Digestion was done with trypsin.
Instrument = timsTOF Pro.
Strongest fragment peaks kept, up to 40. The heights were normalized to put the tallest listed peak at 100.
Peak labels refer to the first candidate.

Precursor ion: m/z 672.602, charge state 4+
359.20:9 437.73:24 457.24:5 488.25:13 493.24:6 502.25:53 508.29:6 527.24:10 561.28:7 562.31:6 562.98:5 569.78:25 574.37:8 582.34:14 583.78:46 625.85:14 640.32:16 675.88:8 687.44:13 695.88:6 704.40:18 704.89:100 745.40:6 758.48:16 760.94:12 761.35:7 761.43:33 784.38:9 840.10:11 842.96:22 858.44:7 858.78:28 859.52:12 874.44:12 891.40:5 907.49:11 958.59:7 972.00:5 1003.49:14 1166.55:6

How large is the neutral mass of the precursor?
First m/z − 1.00728, then × 4: 2686.379 Da.

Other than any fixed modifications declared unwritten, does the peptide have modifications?
Yes. Modification(s): deamidation on N21.

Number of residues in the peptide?
Residue count: 24.

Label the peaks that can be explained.
437.73 b8²⁺, 493.24 b9-H2O²⁺, 502.25 b9²⁺, 562.31 y15³⁺, 582.34 b6, 583.78 b10²⁺, 625.85 y11²⁺, 640.32 b11²⁺, 687.44 y6, 695.88 y13-H2O²⁺, 704.89 y13²⁺, 745.40 b7, 758.48 y7, 761.43 y14²⁺, 842.96 y15²⁺, 858.78 y23³⁺, 859.52 y8, 874.44 b8, 907.49 y16²⁺, 958.59 y9, 972.00 y17²⁺, 1003.49 b9, 1166.55 b10

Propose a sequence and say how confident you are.
  LGGRPTYEEYLGTEYVTAIAN[Deamidated]LKK: 90%